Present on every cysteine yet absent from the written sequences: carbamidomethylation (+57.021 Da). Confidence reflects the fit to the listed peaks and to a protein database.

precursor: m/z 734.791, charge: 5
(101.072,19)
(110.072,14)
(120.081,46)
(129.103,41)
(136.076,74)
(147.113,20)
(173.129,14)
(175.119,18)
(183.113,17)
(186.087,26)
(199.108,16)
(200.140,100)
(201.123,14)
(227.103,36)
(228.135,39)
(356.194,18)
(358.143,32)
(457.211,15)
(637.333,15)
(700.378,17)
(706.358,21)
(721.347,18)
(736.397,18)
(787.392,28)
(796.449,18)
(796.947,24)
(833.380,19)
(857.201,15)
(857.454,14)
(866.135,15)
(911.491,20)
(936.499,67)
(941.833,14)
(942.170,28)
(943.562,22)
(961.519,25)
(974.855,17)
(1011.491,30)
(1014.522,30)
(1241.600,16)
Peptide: NLQLDYVDLYLIHFPVSVKPGEEVIPKDENGK isolated at M+1
Chance of being right: 90%
Other candidates: none in contention
Chemical formula: C169H262N40O51 | Bond coverage: 8 of 31 | Residues the ladder does not order: N1-L2, L4-Y6, D8-F14, P15-K19, P20-I25, P26-G31
Fragment matches:
imm. Q: 101.072
imm. H: 110.072
imm. F: 120.081
y1-H2O: 129.103
imm. Y: 136.076
y1: 147.113
a2: 200.140
b2: 228.135
b3: 356.194
y13²⁺: 706.358
y7: 787.392
y25³⁺: 941.833
y25³⁺ isotope: 942.170
y18²⁺: 961.519
y26³⁺: 974.855

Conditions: Taxonomy: Homo sapiens. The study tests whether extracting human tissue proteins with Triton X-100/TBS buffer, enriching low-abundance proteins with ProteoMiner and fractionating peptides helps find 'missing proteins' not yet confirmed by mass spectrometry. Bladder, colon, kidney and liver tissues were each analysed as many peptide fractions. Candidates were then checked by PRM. Digestion was done with trypsin. The experiment used HCD for fragmentation.